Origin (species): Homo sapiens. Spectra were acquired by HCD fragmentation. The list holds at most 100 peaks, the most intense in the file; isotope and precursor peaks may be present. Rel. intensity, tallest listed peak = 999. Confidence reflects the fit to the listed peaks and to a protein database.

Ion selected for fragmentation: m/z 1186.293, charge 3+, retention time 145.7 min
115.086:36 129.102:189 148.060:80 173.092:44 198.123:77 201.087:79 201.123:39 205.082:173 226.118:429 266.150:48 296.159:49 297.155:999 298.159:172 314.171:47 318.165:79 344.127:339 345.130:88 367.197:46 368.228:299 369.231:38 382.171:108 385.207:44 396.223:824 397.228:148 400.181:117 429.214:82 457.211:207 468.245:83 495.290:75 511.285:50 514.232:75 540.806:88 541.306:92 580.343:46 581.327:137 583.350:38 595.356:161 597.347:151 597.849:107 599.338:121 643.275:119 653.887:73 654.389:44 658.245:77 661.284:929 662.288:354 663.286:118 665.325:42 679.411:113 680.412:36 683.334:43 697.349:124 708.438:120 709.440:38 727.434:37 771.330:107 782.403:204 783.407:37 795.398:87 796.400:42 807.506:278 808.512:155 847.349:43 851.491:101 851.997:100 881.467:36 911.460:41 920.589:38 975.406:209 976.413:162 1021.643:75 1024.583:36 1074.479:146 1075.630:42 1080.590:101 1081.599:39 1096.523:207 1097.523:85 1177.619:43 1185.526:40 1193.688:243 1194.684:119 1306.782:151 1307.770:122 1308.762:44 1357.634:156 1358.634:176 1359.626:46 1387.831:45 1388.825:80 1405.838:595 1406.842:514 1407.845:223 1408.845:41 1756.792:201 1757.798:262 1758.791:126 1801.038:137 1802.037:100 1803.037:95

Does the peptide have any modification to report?
No reportable modification.

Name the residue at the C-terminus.
E, glutamate.

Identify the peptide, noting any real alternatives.
EALATLKPQAGLIVPQAVPSSQPSVVGAGEPMDLGE, probability 99%

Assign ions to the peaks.
148.060  y1
205.082  y2
318.165  y3
661.284  y6
847.349  y8
975.406  y10
1074.479  y11
1357.634  y14
1756.792  y18
201.087  b2
314.171  b3
385.207  b4
599.338  b6
727.434  b7
540.806  b11^2
1193.688  b12
597.347  b12^2
1306.782  b13
653.887  b13^2
1405.838  b14
851.491  b17^2
643.275  y6-H2O
296.159  b3-H2O
367.197  b4-H2O
468.245  b5-H2O
581.327  b6-H2O
1387.831  b14-H2O
173.092  a2
297.155  int. PQA
344.127  int. PMD
396.223  int. VPQA
400.181  int. PSSQ
457.211  int. PMDL
511.285  int. PSVVGA
514.232  int. PMDLG
580.343  int. PQAGLI
298.159  int. PQA isotope
345.130  int. PMD isotope
397.228  int. VPQA isotope
541.306  b11^2 isotope
597.849  b12^2 isotope
654.389  b13^2 isotope
662.288  y6 isotope
663.286  y6 2nd isotope
851.997  b17^2 isotope
976.413  y10 isotope
1194.684  b12 isotope
1358.634  y14 isotope
1359.626  y14 2nd isotope
1406.842  b14 isotope
1407.845  b14 2nd isotope
1408.845  b14 3rd isotope
1757.798  y18 isotope
1758.791  y18 2nd isotope

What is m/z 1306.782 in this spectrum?
What appears at m/z 1306.782 is b13, namely the first 13 residues (EALATLKPQAGLI), charge 1+.